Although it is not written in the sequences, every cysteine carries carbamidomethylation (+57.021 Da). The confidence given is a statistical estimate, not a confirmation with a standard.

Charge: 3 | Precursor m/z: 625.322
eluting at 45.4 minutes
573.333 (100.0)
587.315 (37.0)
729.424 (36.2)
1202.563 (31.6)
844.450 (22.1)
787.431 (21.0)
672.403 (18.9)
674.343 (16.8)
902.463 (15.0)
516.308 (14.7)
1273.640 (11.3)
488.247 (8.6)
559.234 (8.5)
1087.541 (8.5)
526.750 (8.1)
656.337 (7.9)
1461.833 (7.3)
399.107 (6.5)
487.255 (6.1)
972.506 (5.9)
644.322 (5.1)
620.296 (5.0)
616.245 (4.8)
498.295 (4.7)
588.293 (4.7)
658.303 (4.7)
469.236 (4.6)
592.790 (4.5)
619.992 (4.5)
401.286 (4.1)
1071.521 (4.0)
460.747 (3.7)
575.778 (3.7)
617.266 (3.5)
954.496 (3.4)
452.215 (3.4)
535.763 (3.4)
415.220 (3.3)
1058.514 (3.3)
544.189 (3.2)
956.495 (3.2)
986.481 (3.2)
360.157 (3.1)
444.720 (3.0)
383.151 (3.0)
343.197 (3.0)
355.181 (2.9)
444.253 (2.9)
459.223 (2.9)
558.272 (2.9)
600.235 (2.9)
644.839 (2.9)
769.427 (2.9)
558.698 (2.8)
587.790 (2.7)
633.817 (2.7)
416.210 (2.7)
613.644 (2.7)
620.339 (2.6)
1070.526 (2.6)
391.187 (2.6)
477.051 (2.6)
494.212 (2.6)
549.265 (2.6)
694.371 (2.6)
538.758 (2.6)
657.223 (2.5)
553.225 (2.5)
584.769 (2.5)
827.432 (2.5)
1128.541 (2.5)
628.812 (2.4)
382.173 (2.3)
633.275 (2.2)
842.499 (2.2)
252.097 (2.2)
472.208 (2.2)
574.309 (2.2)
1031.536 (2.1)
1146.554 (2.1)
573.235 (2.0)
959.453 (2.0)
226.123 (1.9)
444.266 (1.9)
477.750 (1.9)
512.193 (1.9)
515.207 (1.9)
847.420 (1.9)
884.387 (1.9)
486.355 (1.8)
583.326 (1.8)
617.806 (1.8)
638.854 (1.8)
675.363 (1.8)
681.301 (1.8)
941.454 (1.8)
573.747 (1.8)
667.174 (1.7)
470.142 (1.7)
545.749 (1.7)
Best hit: KDPFVSLDQDGVGDLIR, 99%
PTMs: none
Elemental formula: C82H132N22O28
Calculated mass: 1872.9581 Da
Share of listed intensity explained: 61%
Cleavages seen: 11 of 16
Peaks accounted for: y3 = 401.286, internal DPFV = 459.223, y9-H2O++ = 477.750, b4 = 488.247, y4-H2O = 498.295, y4 = 516.308, y10-NH3++ = 535.763, y5 = 573.333, b5 = 587.315, y12++ = 644.322, b6-H2O = 656.337, y6 = 672.403, b6 = 674.343, y7 = 729.424, b7-H2O = 769.427, b7 = 787.431, y8-NH3 = 827.432, y8 = 844.450, b8 = 902.463, y9-H2O = 954.496, y9 = 972.506, y10 = 1087.541, b11 = 1202.563

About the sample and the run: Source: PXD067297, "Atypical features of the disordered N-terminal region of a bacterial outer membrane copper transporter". The sample derives from Caulobacter vibrioides NA1000. Sample conditions: strain: NA1000; medium: PYE. Proteins were proteolysed with trypsin. What were the spectra measured on? timsTOF Pro.